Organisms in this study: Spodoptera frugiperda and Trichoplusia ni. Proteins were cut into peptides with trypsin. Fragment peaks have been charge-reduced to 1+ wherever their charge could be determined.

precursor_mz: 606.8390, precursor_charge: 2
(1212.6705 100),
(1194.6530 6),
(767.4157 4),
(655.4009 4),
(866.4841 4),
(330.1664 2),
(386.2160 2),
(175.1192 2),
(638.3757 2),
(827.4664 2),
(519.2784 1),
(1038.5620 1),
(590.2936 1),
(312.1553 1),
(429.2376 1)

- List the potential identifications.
  * (+42.01)-SSLVELRPNR - 0.99

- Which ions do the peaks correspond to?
  175.12: y1, 312.16: b3-H2O, 330.17: b3, 386.22: y3, 429.24: b4, 638.38: y5-NH3, 655.40: y5, 767.42: y6-NH3, 827.47: b7, 866.48: y7-NH3, 1038.56: b9, 1212.67: prec